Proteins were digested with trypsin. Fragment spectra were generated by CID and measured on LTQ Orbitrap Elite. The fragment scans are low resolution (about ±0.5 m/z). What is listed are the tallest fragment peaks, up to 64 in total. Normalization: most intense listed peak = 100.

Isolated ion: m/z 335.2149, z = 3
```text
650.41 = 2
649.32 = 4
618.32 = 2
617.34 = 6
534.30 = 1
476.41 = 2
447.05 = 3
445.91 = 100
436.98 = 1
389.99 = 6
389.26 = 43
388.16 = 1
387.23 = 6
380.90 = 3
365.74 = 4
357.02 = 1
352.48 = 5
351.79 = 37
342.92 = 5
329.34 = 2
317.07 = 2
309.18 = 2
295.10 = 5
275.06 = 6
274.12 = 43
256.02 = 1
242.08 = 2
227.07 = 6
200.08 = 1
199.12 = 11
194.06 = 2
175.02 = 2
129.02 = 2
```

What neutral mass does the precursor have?
Multiplying (m/z − 1.00728) by 3 gives a neutral mass of 1002.623 Da.

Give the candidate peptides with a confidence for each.
ILKDFIVR, almost certain, 99%

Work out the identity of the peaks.
199.12 [a2], 274.12 [y2], 329.34 [prec-H2O^3], 365.74 [b6^2], 387.23 [y3], 388.16 [y3 isotope], 389.26 [y6^2], 445.91 [y7^2], 534.30 [y4], 617.34 [b5], 618.32 [b5 isotope], 649.32 [y5], 650.41 [y5 isotope]

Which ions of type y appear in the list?
y2, y3, y4, y5, y6 and y7.

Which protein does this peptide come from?
Isoleucine--tRNA ligase (ileS, A0A7V9Z528), residues 72 to 79.

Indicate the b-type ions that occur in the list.
b5 and b6.